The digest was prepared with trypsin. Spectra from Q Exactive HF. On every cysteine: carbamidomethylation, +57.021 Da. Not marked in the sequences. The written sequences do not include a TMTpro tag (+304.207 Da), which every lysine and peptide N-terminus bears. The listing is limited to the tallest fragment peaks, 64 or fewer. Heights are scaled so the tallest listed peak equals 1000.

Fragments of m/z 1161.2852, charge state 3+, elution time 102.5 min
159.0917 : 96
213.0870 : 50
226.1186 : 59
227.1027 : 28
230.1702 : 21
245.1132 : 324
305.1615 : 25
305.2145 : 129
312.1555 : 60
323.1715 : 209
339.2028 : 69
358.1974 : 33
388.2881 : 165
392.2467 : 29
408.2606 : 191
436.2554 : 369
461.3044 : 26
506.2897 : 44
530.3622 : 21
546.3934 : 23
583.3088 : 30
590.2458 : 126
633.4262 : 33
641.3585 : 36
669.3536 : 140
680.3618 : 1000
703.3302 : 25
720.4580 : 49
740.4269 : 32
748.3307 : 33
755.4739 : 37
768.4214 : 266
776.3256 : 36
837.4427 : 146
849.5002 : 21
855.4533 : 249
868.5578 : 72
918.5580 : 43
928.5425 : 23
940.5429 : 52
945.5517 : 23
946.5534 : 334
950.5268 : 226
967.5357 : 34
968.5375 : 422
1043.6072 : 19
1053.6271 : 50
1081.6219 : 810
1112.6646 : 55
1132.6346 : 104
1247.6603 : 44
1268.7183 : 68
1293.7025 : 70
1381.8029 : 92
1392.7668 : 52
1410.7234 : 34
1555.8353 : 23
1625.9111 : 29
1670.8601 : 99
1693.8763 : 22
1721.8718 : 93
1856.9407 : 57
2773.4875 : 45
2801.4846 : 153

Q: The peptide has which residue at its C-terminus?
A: Glutamate (E).

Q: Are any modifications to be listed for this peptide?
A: No modifications to list.

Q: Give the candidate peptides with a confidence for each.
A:
  SNYVSLLPDVYDWPESSLKPPQIPE | 99%

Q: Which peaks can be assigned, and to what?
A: 159.0917 -> immonium W; 213.0870 -> internal PD; 226.1186 -> internal PQ; 227.1027 -> y2-H2O; 245.1132 -> y2; 305.2145 -> intact tag; 312.1555 -> internal PDV; 323.1715 -> internal PPQ; 339.2028 -> internal PQI; 358.1974 -> y3; 392.2467 -> b1; 436.2554 -> internal PPQI; 506.2897 -> b2; 530.3622 -> internal KP; 546.3934 -> internal LK; 583.3088 -> y5; 590.2458 -> internal PDVYD; 633.4262 -> internal SLK; 641.3585 -> a3; 669.3536 -> b3; 680.3618 -> y6; 720.4580 -> internal SSLK; 740.4269 -> a4; 755.4739 -> internal KPPQ; 768.4214 -> b4; 776.3256 -> internal PDVYDW; 837.4427 -> b5-H2O; 855.4533 -> b5; 940.5429 -> a6; 946.5534 -> internal PESSLK; 950.5268 -> b6-H2O; 968.5375 -> b6; 1053.6271 -> a7; 1081.6219 -> b7; 1112.6646 -> y7; 1293.7025 -> b9; 1381.8029 -> y10-H2O; 1392.7668 -> b10; 1555.8353 -> b11; 1625.9111 -> y12; 1670.8601 -> b12; 1856.9407 -> b13

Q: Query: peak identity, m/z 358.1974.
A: Peak m/z 358.1974 -> y3: the last 3 residues (IPE), charge 1+.

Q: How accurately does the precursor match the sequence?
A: The error is +0.7 ppm relative to the theoretical m/z of 1161.2844.